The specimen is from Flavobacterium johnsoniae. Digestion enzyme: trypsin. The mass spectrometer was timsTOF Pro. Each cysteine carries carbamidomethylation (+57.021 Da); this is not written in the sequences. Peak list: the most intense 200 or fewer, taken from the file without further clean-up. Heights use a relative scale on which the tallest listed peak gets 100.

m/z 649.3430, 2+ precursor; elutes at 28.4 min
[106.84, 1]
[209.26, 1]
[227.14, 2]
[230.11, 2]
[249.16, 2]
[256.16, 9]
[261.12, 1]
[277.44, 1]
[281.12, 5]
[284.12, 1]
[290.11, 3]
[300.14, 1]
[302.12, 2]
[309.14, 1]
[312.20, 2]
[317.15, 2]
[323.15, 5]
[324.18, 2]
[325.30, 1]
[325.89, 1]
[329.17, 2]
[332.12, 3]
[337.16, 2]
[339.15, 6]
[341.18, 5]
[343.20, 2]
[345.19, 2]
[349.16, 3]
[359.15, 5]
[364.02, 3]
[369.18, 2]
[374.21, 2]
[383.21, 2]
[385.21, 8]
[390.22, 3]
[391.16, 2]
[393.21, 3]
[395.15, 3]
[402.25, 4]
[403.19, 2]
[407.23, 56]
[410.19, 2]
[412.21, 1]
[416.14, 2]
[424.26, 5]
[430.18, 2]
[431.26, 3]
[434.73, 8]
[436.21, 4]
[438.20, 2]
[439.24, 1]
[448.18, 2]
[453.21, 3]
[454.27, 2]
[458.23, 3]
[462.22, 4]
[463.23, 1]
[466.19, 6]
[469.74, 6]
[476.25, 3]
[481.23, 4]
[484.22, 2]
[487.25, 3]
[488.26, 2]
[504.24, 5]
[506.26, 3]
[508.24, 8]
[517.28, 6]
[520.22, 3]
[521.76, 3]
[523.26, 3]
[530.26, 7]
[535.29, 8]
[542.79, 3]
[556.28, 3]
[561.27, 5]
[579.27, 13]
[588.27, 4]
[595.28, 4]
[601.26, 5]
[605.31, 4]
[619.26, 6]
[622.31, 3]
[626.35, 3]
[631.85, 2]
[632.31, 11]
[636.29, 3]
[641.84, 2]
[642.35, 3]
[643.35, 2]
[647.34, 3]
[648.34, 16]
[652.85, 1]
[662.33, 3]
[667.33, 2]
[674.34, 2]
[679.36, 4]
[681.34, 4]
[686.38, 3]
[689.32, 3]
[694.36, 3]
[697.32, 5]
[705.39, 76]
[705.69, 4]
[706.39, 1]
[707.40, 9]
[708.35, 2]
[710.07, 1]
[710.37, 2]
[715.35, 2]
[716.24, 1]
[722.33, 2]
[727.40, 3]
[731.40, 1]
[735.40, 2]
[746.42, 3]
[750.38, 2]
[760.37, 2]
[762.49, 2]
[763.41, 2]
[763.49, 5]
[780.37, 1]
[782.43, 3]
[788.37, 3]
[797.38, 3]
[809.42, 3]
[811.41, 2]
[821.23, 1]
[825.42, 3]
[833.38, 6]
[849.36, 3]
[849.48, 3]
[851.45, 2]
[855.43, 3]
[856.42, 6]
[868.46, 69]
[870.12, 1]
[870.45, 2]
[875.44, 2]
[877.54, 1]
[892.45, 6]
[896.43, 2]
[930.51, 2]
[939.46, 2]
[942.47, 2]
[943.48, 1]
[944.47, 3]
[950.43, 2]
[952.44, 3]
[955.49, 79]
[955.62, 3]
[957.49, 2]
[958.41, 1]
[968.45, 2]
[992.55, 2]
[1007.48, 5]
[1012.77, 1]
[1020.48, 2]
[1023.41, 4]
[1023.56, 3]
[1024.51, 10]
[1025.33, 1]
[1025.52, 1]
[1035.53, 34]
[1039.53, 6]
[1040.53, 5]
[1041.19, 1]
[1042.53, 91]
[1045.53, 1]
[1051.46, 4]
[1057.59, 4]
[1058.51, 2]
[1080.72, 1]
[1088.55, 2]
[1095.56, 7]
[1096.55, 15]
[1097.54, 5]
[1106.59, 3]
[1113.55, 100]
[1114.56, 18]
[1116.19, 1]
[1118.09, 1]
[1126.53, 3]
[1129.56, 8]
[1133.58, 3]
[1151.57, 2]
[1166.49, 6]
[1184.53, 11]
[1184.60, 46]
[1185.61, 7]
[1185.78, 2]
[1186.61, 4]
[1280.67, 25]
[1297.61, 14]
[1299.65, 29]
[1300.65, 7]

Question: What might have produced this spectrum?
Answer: LAASSYGLQPYK
Certainty: high

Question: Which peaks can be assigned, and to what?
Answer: 407.23 y3, 535.29 y4, 705.39 y6, 868.46 y7, 434.73 y7^2, 955.49 y8, 1042.53 y9, 521.76 y9^2, 1113.55 y10, 1184.60 y11, 256.16 b3, 343.20 b4, 763.41 b8, 1151.57 b11, 517.28 y4-H2O, 1024.51 y9-H2O, 1095.56 y10-H2O, 1096.55 y10-NH3, 412.21 b5-H2O, 632.31 b7-H2O, 1133.58 b11-H2O, 735.40 a8, 230.11 int. AAS, 395.15 int. SSYG, 706.39 y6 M+1, 1025.52 y9-H2O M+1, 1097.54 y10-NH3 M+1, 1114.56 y10 M+1, 1185.61 y11 M+1, 1186.61 y11 M+2

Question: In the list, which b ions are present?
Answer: b3, b4, b8 and b11.

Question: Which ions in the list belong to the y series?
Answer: y3, y4, y6, y7, y8, y9, y10 and y11.

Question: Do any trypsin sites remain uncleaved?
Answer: No, none.

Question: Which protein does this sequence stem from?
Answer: Nitroreductase (SAMN05444388_102460, A0A1M5JBM0), residues 37 to 48 (other genes whose proteins hold it: 1).